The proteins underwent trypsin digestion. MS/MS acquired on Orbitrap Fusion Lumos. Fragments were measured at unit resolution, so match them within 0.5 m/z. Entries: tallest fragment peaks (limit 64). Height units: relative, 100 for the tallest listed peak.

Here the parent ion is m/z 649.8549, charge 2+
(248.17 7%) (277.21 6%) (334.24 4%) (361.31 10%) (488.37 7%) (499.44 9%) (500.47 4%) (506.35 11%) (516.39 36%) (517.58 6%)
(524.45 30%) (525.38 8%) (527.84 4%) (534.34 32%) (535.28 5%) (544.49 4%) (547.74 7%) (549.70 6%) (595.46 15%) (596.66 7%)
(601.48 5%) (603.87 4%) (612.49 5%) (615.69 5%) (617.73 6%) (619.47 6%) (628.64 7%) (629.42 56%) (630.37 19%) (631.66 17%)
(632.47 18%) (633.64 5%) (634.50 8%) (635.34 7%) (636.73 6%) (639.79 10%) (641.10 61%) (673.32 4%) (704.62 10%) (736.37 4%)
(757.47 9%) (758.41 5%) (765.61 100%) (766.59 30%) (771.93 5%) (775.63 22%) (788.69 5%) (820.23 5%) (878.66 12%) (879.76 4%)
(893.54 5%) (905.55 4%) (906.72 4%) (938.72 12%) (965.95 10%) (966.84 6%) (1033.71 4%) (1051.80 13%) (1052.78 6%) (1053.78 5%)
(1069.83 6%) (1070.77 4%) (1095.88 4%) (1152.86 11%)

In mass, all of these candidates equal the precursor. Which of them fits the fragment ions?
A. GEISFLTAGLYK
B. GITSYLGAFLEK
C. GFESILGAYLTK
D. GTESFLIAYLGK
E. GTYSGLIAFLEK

Selected: C, GFESILGAYLTK. Matched b and y ions: 4 for A, 2 for B, 15 for C, 4 for D and 1 for E.

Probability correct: 0.99
Fragment ions: 248.17 y2, 361.31 y3, 524.45 y4, 595.46 y5, 765.61 y7, 878.66 y8, 965.95 y9, 334.24 b3, 534.34 b5, 704.62 b7, 775.63 b8, 938.72 b9, 1051.80 b10, 1152.86 b11, 634.50 y6-H2O, 516.39 b5-H2O, 629.42 b6-H2O, 757.47 b8-H2O, 1033.71 b10-H2O, 506.35 a5 or y4-H2O, 641.10 precursor-H2O(2+), 517.58 b5-H2O 13C, 525.38 y4 13C, 535.28 b5 13C, 596.66 y5 13C, 630.37 b6-H2O 13C, 758.41 b8-H2O 13C, 766.59 y7 13C, 879.76 y8 13C, 966.84 y9 13C, 1052.78 b10 13C